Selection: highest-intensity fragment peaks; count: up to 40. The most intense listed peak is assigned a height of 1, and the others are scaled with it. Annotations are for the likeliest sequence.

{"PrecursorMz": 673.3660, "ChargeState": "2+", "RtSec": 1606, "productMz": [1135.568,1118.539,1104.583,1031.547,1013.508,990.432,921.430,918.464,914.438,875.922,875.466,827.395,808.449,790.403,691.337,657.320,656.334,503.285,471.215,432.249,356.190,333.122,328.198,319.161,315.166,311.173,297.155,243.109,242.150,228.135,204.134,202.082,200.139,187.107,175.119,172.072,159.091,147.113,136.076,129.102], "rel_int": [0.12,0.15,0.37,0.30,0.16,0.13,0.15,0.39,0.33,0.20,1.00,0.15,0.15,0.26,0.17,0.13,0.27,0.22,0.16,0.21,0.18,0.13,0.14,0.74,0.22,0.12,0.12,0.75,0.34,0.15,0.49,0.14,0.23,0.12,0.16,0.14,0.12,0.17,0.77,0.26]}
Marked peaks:
175.12: y(1)
242.15: b(2)
875.47: y(8)
1104.58: y(10)
Leading candidate: IQTQPGFANTLR [0.90]
Chemical formula: C59H96N18O18
Theoretical neutral mass: 1344.7150 Da
Precursor error: +1.8 ppm

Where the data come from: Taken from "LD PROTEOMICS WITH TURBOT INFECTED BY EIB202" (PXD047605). The sample originates from Scophthalmus maximus. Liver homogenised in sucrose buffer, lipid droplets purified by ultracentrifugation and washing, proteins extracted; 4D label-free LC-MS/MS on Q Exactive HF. Sample conditions: material: liver lipid droplets; time: 48 hours post-injection; treatment: PBS injection (control). Peptides were generated by digestion with trypsin. The measurements used Q Exactive HF as the mass spectrometer and HCD for fragmentation.